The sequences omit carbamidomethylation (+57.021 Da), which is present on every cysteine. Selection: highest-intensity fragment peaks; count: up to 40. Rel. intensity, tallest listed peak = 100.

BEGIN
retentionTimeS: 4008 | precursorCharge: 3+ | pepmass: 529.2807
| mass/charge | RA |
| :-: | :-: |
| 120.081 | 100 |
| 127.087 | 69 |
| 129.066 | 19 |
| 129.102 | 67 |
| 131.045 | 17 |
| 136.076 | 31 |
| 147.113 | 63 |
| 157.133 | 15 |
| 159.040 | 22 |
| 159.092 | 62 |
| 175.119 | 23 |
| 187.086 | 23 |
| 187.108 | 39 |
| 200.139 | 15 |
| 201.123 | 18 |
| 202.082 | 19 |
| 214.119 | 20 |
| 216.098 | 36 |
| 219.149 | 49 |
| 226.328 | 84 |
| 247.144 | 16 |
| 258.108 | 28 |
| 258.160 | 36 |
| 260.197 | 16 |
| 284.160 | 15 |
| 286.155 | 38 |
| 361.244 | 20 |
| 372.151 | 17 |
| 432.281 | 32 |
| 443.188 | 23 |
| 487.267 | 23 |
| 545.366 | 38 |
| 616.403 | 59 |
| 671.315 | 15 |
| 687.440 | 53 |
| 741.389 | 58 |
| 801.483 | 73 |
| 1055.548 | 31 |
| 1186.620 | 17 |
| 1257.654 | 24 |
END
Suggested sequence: TNLAMMRPALPGWK [0.90]
Chemical formula: C71H116N20O17S2; Monoisotopic mass: 1584.8269 Da; Neutral mass: 1584.820 Da
Matched peaks: 129.10 is y1-H2O, 147.11 is y1, 159.09 is imm W, 216.10 is b2, 487.27 is y4, 1186.62 is y10, 1257.65 is y11

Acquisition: The sample under study is from Rattus norvegicus. The study asks how androgen deprivation by orchiectomy changes the visual cortex proteome of male Brown Norway rats. It also tests whether brain-targeted estradiol delivery from DHED prodrug eye drops reverses these changes. The discovery comparison is intact (naive) versus orchiectomized rats, n=5 each; a second set compares orchiectomized rats given DHED or vehicle eye drops for 21 days. The sample: strain: Brown Norway; material: visual cortex; treatment: orchiectomy. Digestion enzyme: trypsin. The data come from Orbitrap Exploris 480.